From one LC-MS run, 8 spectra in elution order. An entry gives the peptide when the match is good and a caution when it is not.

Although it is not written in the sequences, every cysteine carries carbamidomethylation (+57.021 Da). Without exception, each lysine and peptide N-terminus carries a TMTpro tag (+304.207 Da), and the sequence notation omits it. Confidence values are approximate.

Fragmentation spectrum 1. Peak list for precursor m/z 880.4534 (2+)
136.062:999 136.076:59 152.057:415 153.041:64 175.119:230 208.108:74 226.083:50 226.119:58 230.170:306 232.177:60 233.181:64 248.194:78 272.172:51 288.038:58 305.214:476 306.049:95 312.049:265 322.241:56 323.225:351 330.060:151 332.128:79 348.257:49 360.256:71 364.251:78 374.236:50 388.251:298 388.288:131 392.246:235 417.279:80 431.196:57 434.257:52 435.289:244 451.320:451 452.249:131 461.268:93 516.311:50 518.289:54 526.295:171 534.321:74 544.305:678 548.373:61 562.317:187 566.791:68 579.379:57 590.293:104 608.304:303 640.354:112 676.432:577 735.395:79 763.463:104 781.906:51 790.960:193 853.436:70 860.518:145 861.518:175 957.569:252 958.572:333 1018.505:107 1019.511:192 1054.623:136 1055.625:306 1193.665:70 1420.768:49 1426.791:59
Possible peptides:
#1 M(+15.99)SS(+79.97)PPPSPQK (0.90)
#2 M(+15.99)S(+79.97)SPPPSPQK (0.10)
The peaks do not settle the modification site.
Modifications: oxidation on M1 and phosphorylation on S3
Molecular formula: C61[13C]14H125N14[15N]4O25PS
Taxon: Mus musculus
Neutral mass: 1758.892 Da
Order not shown by the fragments: S2-S3
Labelled peaks for the first candidate:
* 305.214 = intact tag
* 451.320 = y1
* 452.249 = b1
* 579.379 = y2
* 608.304 = b3-98
* 676.432 = y3
* 763.463 = y4
* 860.518 = y5
* 957.569 = y6
* 1054.623 = y7

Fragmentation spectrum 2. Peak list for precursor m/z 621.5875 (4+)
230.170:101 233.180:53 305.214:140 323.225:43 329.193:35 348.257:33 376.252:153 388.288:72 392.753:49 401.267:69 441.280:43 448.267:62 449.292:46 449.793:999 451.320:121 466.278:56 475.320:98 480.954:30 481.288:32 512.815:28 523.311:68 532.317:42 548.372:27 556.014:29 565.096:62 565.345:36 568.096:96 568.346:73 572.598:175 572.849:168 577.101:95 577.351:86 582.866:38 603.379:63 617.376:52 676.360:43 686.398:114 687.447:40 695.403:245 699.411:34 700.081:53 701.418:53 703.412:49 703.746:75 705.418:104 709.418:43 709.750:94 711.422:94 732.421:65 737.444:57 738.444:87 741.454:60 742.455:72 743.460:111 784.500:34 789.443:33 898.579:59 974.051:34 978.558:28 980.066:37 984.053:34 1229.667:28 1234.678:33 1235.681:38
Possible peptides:
#1 AVQEKS(+79.97)SS(+79.97)PPPRK (0.75)
#2 AVQEKS(+79.97)S(+79.97)SPPPRK (0.10)
#3 AVQEKSS(+79.97)S(+79.97)PPPRK (0.10)
The peaks do not settle the modification site.
Taxon: Mus musculus
Neutral mass: 2482.321 Da
Labelled peaks for the first candidate:
* 305.214 = intact tag
* 348.257 = a1
* 376.252 = b1
* 392.753 = y4-17^2
* 401.267 = y4^2
* 441.280 = y5-17^2
* 448.267 = int(PPPR)
* 449.793 = y5^2
* 451.320 = y1
* 475.320 = b2
* 582.866 = b5^2
* 603.379 = b3
* 617.376 = b6-98^2
* 687.447 = y3-17
* 732.421 = b4
* 784.500 = y4-17
* 898.579 = y5

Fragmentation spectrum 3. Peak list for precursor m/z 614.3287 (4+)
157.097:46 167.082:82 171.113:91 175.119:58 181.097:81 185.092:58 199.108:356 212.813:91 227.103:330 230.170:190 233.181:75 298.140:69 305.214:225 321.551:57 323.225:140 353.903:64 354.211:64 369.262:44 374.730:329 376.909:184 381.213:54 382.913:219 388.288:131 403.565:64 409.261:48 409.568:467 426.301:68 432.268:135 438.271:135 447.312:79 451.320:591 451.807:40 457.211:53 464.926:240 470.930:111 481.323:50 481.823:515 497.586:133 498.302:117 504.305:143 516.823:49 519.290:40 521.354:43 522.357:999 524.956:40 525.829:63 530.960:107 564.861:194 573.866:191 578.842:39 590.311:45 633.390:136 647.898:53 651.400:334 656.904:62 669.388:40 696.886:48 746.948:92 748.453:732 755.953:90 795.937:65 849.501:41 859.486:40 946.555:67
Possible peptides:
#1 KRS(+79.97)PSPS(+79.97)PTPEAK (0.85)
#2 KRSPS(+79.97)PS(+79.97)PTPEAK (0.05)
#3 KRS(+79.97)PS(+79.97)PSPTPEAK (0.05)
The peaks do not settle the modification site.
Modifications: phosphorylation on S3 and phosphorylation on S7
Molecular formula: C83[13C]21H177N21[15N]6O35P2
Taxon: Mus musculus
Neutral mass: 2453.286 Da
Order not shown by the fragments: P4-S7
Labelled peaks for the first candidate:
* 157.097 = int(PS-28)
* 167.082 = int(PS-18)
* 171.113 = int(PT-28)
* 181.097 = int(PT-18)
* 185.092 = int(PS)
* 199.108 = int(PT)
* 227.103 = int(PE)
* 298.140 = int(PEA)
* 305.214 = intact tag
* 354.211 = b3^3
* 369.262 = b1^2
* 374.730 = y4^2
* 447.312 = b2^2
* 451.320 = y1
* 481.823 = b3-98^2
* 522.357 = y2
* 573.866 = b5-98^2
* 633.390 = y3-18
* 651.400 = y3
* 748.453 = y4
* 849.501 = y5
* 946.555 = y6

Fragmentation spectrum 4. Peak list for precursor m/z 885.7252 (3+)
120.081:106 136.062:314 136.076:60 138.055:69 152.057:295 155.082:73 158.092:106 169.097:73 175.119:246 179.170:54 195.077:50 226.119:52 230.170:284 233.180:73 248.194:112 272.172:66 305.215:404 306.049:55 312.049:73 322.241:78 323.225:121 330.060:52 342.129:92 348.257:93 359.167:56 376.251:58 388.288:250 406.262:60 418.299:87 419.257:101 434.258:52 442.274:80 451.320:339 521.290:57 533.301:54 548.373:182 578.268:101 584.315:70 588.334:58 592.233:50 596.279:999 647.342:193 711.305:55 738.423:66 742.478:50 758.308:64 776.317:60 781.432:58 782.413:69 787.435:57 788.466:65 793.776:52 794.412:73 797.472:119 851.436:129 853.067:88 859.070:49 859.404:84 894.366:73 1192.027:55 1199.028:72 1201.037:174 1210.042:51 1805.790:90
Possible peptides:
#1 GGGGNFGPGPGSNFRGGS(+79.97)DGYGSGR (0.75)
#2 GGGGNFGPGPGS(+79.97)NFRGGSDGYGSGR (0.10)
The peaks do not settle the modification site.
Taxon: Mus musculus
Neutral mass: 2654.154 Da
Labelled peaks for the first candidate:
* 120.081 = imm. F
* 136.076 = imm. Y
* 158.092 = y1-17
* 175.119 = y1
* 305.215 = intact tag
* 359.167 = y4-17
* 419.257 = b2
* 533.301 = b4
* 578.268 = y6-18
* 596.279 = y6
* 647.342 = b5
* 711.305 = y7
* 794.412 = b6
* 851.436 = b7
* 853.067 = parent-98^3
* 894.366 = y10-98

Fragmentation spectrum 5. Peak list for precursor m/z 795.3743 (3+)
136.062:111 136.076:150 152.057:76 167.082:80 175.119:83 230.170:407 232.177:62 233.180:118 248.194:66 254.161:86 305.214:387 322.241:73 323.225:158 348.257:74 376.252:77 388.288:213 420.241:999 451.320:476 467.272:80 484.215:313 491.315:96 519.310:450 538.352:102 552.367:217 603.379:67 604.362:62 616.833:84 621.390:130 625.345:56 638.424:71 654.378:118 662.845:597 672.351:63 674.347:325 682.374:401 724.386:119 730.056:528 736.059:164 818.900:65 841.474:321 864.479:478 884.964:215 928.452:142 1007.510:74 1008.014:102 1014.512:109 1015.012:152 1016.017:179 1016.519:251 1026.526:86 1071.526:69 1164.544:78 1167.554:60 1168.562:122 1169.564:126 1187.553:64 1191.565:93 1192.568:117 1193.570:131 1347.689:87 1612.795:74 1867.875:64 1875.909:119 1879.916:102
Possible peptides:
#1 DVYLS(+79.97)PRDDGYS(+79.97)TK (0.98)
Modifications: phosphorylation on S5 and phosphorylation on S12
Molecular formula: C86[13C]14H158N20[15N]4O38P2
Neutral mass: 2383.101 Da
Order not shown by the fragments: L4-S12
Labelled peaks:
* 136.076 = imm. Y
* 254.161 = int(PR)
* 305.214 = intact tag
* 420.241 = b1
* 451.320 = y1
* 484.215 = int(PRDD)
* 491.315 = a2
* 519.310 = b2
* 552.367 = y2
* 616.833 = b8-98^2
* 621.390 = y3-98
* 654.378 = a3
* 662.845 = y9-98^2
* 674.347 = b9-98^2
* 682.374 = b3
* 841.474 = y5-98
* 864.479 = b5-98
* 1071.526 = y7-98
* 1347.689 = b9-98

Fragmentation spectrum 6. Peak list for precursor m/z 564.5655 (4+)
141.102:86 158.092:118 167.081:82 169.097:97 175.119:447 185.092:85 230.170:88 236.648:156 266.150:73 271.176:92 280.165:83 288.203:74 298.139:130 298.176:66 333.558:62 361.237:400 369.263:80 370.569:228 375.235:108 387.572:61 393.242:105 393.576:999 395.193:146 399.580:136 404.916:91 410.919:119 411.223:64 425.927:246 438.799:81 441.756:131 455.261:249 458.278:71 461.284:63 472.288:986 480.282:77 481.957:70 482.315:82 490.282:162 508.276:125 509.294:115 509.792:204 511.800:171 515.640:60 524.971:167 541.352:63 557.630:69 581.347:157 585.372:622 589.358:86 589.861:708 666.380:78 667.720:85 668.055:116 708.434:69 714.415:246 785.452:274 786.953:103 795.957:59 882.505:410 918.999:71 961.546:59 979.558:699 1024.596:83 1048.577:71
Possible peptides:
#1 KRSES(+79.97)PPAELPSLR (0.95)
Modifications: phosphorylation on S5
Molecular formula: C83[13C]14H166N23[15N]4O31P
Taxon: Mus musculus
Neutral mass: 2254.233 Da
Order not shown by the fragments: R2-E4
Labelled peaks:
* 141.102 = int(PA-28)
* 158.092 = y1-17
* 167.081 = int(PS-18)
* 169.097 = int(PA)
* 175.119 = y1
* 185.092 = int(PS)
* 236.648 = y4^2
* 266.150 = int(PPA)
* 271.176 = y2-17
* 280.165 = int(LPS-18)
* 288.203 = y2
* 298.139 = int(PAE)
* 298.176 = int(LPS)
* 369.263 = b1^2
* 370.569 = b4^3
* 375.235 = y3
* 395.193 = int(PPAE)
* 411.223 = int(PAEL)
* 438.799 = b2-17^2
* 441.756 = y8^2
* 455.261 = y4-17
* 472.288 = y4
* 482.315 = b3-17^2
* 490.282 = y9^2
* 508.276 = int(PPAEL)
* 557.630 = b9^3
* 585.372 = y5
* 589.861 = b5-98^2
* 714.415 = y6
* 785.452 = y7
* 786.953 = b9-98^2
* 882.505 = y8
* 961.546 = y9-18
* 979.558 = y9
* 1048.577 = y10-98

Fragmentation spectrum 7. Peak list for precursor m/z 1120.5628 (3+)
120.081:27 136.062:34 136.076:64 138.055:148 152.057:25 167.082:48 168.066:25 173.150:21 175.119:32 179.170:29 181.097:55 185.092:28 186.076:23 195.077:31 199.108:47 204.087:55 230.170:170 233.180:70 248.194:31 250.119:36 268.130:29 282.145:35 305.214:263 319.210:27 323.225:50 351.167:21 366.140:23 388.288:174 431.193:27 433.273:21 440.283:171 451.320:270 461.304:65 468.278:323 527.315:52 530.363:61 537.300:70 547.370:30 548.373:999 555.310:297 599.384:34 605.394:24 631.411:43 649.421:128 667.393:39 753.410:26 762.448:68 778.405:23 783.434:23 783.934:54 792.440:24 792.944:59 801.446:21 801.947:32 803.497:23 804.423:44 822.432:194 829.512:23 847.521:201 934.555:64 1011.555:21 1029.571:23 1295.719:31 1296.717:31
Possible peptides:
#1 YSPTS(+79.97)PKYSPTS(+79.97)PTYSPTTPK (0.45)
#2 YSPTSPKYS(+79.97)PTS(+79.97)PTYSPTTPK (0.30)
#3 YSPTS(+79.97)PKYS(+79.97)PTSPTYSPTTPK (0.05)
The peaks do not settle the modification site.
Taxon: Mus musculus
Neutral mass: 3358.667 Da
Labelled peaks for the first candidate:
* 136.076 = imm. Y
* 167.082 = int(SP-18)
* 181.097 = int(PT-18)
* 185.092 = int(SP)
* 199.108 = int(PT)
* 305.214 = intact tag
* 440.283 = a1
* 451.320 = y1
* 468.278 = b1
* 527.315 = a2
* 530.363 = y2-18
* 537.300 = b2-18
* 548.373 = y2
* 555.310 = b2
* 631.411 = y3-18
* 649.421 = y3
* 753.410 = b4
* 801.446 = b9-98^2
* 801.947 = b9-98^2 13C
* 822.432 = b5-98
* 829.512 = y5-18
* 847.521 = y5
* 934.555 = y6
* 1295.719 = y9
* 1296.717 = y9 13C

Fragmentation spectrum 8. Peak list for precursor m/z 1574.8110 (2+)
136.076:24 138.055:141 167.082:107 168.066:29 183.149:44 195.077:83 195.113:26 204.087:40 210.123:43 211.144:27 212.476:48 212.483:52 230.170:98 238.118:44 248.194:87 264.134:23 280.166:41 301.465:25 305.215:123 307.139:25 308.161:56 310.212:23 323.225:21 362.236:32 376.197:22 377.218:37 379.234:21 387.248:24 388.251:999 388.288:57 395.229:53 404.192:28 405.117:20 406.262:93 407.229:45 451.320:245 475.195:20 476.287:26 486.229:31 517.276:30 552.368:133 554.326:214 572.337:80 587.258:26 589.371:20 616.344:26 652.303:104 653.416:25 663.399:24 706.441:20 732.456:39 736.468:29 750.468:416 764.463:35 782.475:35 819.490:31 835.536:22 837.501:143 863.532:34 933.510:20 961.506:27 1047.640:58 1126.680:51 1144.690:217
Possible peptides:
#1 T(+79.97)PSPLALEDTVELSS(+79.97)PPLSPTTK (0.70)
#2 TPS(+79.97)PLALEDTVELSS(+79.97)PPLSPTTK (0.10)
#3 T(+79.97)PSPLALEDTVELS(+79.97)SPPLSPTTK (0.10)
The peaks do not settle the modification site.
Taxon: Mus musculus
Neutral mass: 3147.607 Da
Labelled peaks for the first candidate:
* 305.215 = intact tag
* 395.229 = int(PSPL)
* 451.320 = y1
* 475.195 = int(S(+79.97)PPL)
* 486.229 = b1
* 552.368 = y2
* 572.337 = b3-98
* 652.303 = b3-18
* 653.416 = y3
* 732.456 = y4-18
* 750.468 = y4
* 782.475 = b5-98
* 819.490 = y5-18
* 837.501 = y5
* 1047.640 = y7
* 1126.680 = y8-18
* 1144.690 = y8

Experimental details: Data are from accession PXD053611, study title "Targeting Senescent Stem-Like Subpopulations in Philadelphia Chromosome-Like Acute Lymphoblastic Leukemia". Source organism: Mus musculus. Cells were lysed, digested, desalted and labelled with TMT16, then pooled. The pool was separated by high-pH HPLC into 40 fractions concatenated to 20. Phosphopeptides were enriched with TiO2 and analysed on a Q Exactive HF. Conditions of this sample: run type: fraction series; material: leukemia cells from xenograft; health: CRLF2-rearranged Ph-like B-cell acute lymphoblastic leukemia; treatment: ruxolitinib in vivo; extract: TiO2 phosphopeptide enrichment; mixed channels: ruxolitinib 0, 3, 7, 28, 56 days in two xenograft models; fraction: 14. Digestion of the proteins employed trypsin. Acquired on Q Exactive HF with HCD.